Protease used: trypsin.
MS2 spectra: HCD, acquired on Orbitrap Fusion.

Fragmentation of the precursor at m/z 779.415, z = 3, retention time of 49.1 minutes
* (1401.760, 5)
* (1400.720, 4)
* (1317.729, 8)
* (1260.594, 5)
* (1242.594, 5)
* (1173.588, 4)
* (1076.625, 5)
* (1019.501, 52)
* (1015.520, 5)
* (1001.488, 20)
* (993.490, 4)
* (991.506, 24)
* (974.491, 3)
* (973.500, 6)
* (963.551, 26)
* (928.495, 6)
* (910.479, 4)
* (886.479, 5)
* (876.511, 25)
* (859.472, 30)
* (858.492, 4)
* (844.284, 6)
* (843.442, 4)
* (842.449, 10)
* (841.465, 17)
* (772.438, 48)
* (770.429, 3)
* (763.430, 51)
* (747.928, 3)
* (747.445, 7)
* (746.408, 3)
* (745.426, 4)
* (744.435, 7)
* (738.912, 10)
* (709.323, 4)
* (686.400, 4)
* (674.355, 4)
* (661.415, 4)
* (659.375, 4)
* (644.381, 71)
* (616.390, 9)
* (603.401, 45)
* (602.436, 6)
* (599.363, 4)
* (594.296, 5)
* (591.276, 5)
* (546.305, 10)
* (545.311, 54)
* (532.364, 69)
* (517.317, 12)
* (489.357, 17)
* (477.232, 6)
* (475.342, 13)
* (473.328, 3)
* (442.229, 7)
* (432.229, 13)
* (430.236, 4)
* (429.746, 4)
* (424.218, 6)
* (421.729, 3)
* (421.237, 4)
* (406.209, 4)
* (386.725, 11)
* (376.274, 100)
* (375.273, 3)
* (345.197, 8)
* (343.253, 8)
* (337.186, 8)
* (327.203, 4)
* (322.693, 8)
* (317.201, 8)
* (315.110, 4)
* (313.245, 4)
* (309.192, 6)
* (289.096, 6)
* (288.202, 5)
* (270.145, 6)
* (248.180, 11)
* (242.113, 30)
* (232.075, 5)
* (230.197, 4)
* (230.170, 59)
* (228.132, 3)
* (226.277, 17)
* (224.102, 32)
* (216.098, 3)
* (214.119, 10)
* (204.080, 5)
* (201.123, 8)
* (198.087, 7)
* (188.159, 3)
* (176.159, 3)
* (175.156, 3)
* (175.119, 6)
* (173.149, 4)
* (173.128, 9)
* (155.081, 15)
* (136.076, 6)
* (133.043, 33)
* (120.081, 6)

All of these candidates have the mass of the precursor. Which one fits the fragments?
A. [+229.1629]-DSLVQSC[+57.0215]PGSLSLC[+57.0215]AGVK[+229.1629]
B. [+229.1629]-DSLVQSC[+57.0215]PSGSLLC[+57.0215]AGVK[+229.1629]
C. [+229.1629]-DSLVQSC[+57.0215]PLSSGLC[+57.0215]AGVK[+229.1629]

A. Matched b and y ion counts: 19 for A, 17 for B and 15 for C.

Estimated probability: 99%
Explained peaks:
376.274  y1
475.342  y2
532.364  y3
603.401  y4
763.430  y5
876.511  y6
963.551  y7
1076.625  y8
1317.729  y11
659.375  y11++
345.197  b1
432.229  b2
545.311  b3
644.381  b4
772.438  b5
859.472  b6
1019.501  b7
1173.588  b9
1260.594  b10
746.408  y5-NH3
841.465  b6-H2O
842.449  b6-NH3
1001.488  b7-H2O
1242.594  b10-H2O
317.201  a1
517.317  a3
991.506  a7
155.081  PG internal
173.128  SL-CO internal
198.087  QS-H2O internal
201.123  SL internal
204.080  C[+57.0215]A-CO internal
216.098  QS internal
224.102  PGS-H2O internal
228.132  VQ internal
232.075  C[+57.0215]A internal
242.113  PGS internal
289.096  C[+57.0215]AG internal
315.110  C[+57.0215]PG internal
442.229  PGSLS internal
133.043  imm(C(cam))
230.170  tag ion